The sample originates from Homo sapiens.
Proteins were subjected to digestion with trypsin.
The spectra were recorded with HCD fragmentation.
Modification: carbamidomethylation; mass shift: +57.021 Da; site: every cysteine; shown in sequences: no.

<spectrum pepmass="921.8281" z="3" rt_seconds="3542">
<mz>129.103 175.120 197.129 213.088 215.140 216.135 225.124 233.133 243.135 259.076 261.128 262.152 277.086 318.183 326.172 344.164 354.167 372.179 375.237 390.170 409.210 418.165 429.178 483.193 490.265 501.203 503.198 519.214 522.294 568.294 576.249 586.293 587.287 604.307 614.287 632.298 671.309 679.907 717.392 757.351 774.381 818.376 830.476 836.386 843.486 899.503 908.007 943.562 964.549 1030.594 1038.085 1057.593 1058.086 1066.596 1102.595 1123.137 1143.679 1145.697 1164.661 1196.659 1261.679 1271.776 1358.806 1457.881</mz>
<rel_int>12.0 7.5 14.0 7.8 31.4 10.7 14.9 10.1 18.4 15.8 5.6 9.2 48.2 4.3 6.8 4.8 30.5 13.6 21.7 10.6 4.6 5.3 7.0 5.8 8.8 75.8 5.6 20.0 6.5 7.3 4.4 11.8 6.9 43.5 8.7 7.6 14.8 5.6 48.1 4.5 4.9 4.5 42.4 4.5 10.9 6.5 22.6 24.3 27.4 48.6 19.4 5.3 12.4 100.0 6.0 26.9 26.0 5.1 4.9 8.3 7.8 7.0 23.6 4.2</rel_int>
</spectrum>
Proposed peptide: ELEM[Oxidation]IGFIENNVSKLSLLLNDISR, probability 99%
Molecular formula: C121H203N31O40S
Monoisotopic mass: 2762.4524 Da
Precursor mass error: +3.6 ppm
Intensity explained: 87%
Protein: Pachytene checkpoint protein 2 homolog (TRIP13, Q15645)
Species: Homo sapiens
Measured neutral mass: 2762.462 Da
Order not shown by the fragments: E1-L2
What each peak is: y(1) = 175.120 | a(2) = 215.140 | SK internal = 216.135 | b(2)-H2O = 225.124 | M[Oxidation]I-CO internal = 233.133 | b(2) = 243.135 | EM[Oxidation]-H2O internal = 259.076 | M[Oxidation]I internal = 261.128 | y(2) = 262.152 | EM[Oxidation] internal = 277.086 | IGF internal = 318.183 | b(3)-H2O = 354.167 | b(3) = 372.179 | y(3) = 375.237 | LEM[Oxidation] internal = 390.170 | y(4) = 490.265 | b(4)-H2O = 501.203 | b(4) = 519.214 | y(5)-H2O = 586.293 | y(5) = 604.307 | b(5)-H2O = 614.287 | b(5) = 632.298 | b(6)-H2O = 671.309 | y(12) 2+ = 679.907 | y(6) = 717.392 | b(7)-H2O = 818.376 | y(7) = 830.476 | b(7) = 836.386 | y(15) 2+ = 843.486 | y(16) 2+ = 908.007 | y(8) = 943.562 | y(17) 2+ = 964.549 | y(9) = 1030.594 | y(18) 2+ = 1038.085 | y(19)-H2O 2+ = 1057.593 | y(19)-NH3 2+ = 1058.086 | y(19) 2+ = 1066.596 | y(20) 2+ = 1123.137 | y(10) = 1143.679 | y(21)-CH4SO 2+ = 1164.661 | y(21) 2+ = 1196.659 | y(11) = 1271.776 | y(12) = 1358.806 | y(13) = 1457.881